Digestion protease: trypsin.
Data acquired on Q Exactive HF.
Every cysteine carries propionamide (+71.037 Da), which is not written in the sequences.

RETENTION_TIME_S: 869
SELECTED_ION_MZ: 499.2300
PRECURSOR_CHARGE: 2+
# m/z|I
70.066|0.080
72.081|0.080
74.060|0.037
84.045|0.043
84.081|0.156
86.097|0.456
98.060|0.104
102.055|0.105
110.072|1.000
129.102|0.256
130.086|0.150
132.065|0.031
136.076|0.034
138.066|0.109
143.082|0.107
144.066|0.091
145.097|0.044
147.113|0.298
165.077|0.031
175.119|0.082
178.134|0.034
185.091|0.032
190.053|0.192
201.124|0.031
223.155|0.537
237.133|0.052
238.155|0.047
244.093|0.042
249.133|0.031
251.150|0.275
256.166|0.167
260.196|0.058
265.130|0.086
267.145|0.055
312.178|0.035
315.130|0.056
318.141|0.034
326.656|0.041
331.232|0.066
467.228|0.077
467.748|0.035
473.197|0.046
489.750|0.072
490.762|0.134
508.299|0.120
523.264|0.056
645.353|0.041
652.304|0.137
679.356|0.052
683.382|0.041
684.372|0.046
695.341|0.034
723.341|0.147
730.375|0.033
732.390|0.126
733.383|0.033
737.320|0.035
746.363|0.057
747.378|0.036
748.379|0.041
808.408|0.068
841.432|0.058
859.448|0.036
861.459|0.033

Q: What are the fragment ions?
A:
- 175.119: y(1)
- 312.178: y(2)
- 508.299: y(4)
- 808.408: y(7)
- 190.053: b(1)
- 467.228: p-CH4SO 2+
- 70.066: P immonium
- 72.081: V immonium
- 84.045: E-H2O immonium
- 102.055: E immonium
- 110.072: H immonium

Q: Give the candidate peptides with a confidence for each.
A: [Acetyl]-M[Oxidation]EGNPVHR
Reliability: 0.99
Competing matches: nothing close